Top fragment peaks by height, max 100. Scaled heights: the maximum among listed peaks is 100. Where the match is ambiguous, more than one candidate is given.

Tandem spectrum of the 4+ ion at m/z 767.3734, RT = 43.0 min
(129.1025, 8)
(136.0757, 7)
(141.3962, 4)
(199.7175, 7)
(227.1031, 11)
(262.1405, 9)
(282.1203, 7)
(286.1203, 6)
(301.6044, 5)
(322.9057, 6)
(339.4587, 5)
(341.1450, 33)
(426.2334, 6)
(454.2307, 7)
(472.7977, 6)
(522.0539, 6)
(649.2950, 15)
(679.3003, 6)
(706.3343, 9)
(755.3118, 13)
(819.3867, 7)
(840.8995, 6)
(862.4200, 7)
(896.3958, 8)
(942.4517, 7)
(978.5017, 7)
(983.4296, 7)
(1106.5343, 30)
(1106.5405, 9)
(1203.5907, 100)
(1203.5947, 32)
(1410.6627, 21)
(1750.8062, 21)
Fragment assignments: [(129.1025, "y1-H2O"), (227.1031, "int PE"), (262.1405, "y2"), (282.1203, "b2"), (341.1450, "int PEN"), (454.2307, "int IPEN"), (649.2950, "b11 2+"), (755.3118, "b6"), (896.3958, "y8"), (983.4296, "b8"), (1106.5343, "y10"), (1203.5907, "y11"), (1410.6627, "b12"), (1750.8062, "b15")]
Candidate peptides:
1. SH[+57.0215]C[+57.0215]IAEVEKDAIPENLPPLTADFAEDK (confidence 20%)
2. [+57.0215]-SHC[+57.0215]IAEVEKDAIPENLPPLTADFAEDK (confidence 20%)
Precursor neutral mass: 3065.464 Da

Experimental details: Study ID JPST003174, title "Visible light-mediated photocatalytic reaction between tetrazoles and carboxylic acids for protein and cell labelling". The protease used was trypsin. The experiment used HCD for fragmentation.